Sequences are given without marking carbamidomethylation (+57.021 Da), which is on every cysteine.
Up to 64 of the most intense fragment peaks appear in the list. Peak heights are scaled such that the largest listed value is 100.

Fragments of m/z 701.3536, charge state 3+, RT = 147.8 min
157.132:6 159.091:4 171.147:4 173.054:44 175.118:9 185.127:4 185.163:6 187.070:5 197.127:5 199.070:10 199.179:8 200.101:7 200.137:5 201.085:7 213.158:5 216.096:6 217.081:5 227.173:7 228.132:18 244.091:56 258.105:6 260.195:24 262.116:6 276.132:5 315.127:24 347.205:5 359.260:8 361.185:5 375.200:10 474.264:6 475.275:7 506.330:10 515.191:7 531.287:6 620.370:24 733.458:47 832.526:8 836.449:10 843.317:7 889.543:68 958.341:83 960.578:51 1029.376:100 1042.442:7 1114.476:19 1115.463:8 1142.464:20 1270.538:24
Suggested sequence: DGAAAQYGSDAIAGVLNFVLK + a sodium ion in place of a proton (+21.982 Da) (site open), probability 90%
Peak annotations:
1029.38: b11
958.34: b10
889.54: y8
244.09: b3
960.58: y9
733.46: y6
173.05: b2
620.37: y5
1270.54: b14
315.13: b4
260.20: y2
1142.46: b12
1114.48: a12
228.13: int. LN
506.33: y4
375.20: int. LNF
832.53: y7
359.26: y3
200.10: int. AQ
157.13: int. AI-CO
216.10: a3
185.16: int. VL-CO
474.26: int. VLNF
262.12: int. NF
361.19: int. NFV
213.16: int. VL
200.14: int. LN-CO
185.13: int. AI

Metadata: Protease for the digest: trypsin. Analysis was carried out on Q Exactive.